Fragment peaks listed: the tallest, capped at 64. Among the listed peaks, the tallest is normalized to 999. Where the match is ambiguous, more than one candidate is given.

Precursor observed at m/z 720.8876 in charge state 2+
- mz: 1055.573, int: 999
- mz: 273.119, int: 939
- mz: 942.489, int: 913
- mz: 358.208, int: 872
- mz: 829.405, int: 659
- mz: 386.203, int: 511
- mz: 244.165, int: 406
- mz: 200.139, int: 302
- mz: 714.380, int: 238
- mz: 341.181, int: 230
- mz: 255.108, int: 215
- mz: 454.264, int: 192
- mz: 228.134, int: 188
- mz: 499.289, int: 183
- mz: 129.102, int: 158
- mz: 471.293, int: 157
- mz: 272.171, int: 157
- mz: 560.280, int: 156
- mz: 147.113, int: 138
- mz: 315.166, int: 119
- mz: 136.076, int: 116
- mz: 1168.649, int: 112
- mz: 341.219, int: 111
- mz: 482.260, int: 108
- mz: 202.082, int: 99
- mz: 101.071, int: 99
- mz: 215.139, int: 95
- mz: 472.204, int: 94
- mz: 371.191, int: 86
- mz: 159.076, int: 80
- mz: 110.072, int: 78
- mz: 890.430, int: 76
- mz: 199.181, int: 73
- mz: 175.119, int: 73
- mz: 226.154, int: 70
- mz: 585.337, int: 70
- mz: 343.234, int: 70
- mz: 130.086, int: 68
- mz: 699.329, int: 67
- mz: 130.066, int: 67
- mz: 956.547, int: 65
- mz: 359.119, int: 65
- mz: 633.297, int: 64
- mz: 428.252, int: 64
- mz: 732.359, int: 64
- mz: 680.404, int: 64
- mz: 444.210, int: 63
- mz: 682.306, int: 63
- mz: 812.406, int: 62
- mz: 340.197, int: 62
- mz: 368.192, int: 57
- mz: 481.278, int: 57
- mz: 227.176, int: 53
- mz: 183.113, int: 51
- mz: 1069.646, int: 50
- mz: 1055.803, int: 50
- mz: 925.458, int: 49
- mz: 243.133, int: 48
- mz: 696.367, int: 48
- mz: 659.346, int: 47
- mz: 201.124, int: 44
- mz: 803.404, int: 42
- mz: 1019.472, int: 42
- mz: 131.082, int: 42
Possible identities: {"ASNILLDENLNPK": 0.99}
PTMs: none
Formula: C62H105N17O22
Mass error: -0.9 ppm
Bond coverage: 11 of 12
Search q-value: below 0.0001
Measured neutral mass: 1439.761 Da
Fragment annotation:
1055.573 → y9
273.119 → b3
942.489 → y8
358.208 → y3
829.405 → y7
386.203 → b4
244.165 → y2
200.139 → internal NI-CO
714.380 → y6
341.181 → y3-NH3
255.108 → b3-H2O
454.264 → y4-NH3
228.134 → internal NI
499.289 → b5
129.102 → y1-H2O
471.293 → y4
147.113 → y1
315.166 → internal SNI
1168.649 → y10
341.219 → internal NIL
482.260 → b5-NH3
202.082 → internal SN
472.204 → internal LDEN
159.076 → b2
199.181 → internal IL-CO
226.154 → y2-H2O
585.337 → y5
130.086 → y1-NH3
359.119 → internal DEN
428.252 → internal SNIL
340.197 → y3-H2O
368.192 → b4-H2O
481.278 → b5-H2O
227.176 → internal IL
925.458 → y8-NH3
696.367 → y6-H2O
131.082 → a2
Probably co-isolated: LEQIYLHSLPVK, 2+, precursor 720.42. Ions: b2 243.133, y3 343.234, b3 371.191, y6 680.404, y9 1069.646

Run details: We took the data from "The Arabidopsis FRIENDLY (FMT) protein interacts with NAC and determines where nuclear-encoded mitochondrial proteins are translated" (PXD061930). The specimen is from Arabidopsis thaliana. Recorded for this sample: material: seedlings; time: 8 days growth, 6 h biotin labelling; medium: liquid medium; extract: streptavidin-purified biotinylated proteins, on-bead trypsin digest. The protein sample was treated with trypsin for digestion. Instrument | Q Exactive Plus.